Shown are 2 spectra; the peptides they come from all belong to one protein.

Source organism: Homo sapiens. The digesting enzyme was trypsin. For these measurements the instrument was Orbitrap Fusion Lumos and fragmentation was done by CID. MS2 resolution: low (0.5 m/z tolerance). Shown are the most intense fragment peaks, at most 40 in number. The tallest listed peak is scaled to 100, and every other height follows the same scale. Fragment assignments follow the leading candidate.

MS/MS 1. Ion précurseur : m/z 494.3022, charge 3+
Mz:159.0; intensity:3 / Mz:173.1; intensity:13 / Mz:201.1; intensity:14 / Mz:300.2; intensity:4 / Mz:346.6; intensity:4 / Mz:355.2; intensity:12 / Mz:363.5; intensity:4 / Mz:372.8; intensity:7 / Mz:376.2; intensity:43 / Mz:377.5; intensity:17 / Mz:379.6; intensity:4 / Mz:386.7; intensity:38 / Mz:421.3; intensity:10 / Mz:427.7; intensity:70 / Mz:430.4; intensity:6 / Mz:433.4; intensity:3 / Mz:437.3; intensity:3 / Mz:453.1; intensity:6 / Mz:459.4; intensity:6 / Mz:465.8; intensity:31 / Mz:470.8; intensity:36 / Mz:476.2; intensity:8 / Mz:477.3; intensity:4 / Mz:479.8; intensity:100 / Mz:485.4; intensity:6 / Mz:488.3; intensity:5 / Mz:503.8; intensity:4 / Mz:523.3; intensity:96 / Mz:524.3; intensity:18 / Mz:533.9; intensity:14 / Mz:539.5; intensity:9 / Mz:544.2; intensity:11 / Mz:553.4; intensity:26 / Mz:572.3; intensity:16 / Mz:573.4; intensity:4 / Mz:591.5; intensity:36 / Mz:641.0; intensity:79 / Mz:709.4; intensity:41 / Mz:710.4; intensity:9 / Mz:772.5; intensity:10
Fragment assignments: 376.2 [y1 +K(tmt)] | 523.3 [y2 +F] | 709.4 [y3 +W] | 355.2 [y3 2+] | 533.9 [y4 2+ +K(tmt)] | 591.5 [y5 2+ +D] | 641.0 [y6 2+ +V] | 427.7 [y6 3+] | 201.1 [b2 +TV] | 300.2 [b3 +V] | 772.5 [b5 +DK(tmt)] | 386.7 [b5 2+] | 479.8 [b6 2+ +W] | 553.4 [b7 2+ +F] | 470.8 [b6-H2O 2+] | 544.2 [b7-H2O 2+] | 173.1 [a2] | 488.3 [parent-H2O 3+] | 159.0 [imm W] | 524.3 [y2 iso1] | 710.4 [y3 iso1]
Candidate peptides:
- TVVDK(tmt)WFK(tmt) (confidence 0.99)

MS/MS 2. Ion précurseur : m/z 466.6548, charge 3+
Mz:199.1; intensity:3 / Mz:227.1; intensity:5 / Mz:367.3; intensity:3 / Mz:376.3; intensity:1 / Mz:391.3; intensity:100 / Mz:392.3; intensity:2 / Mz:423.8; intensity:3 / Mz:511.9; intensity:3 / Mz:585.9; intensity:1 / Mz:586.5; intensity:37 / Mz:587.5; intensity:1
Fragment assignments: 376.3 [y1 +K(tmt)] | 367.3 [y2 2+ +K(tmt)] | 423.8 [y3 2+ +L] | 586.5 [y6 2+ +PDI] | 391.3 [y6 3+] | 227.1 [b2 +IL] | 511.9 [b7 2+] | 199.1 [a2]
Candidate peptides:
- ILPDILK(tmt)K(tmt) (confidence 0.99)

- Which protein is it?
  Cystathionine beta-synthase (CBS, P35520).

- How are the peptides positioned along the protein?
  ILPDILKK (76-83), TVVDKWFK (318-325).

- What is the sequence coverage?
  16 of 551 residues (3%).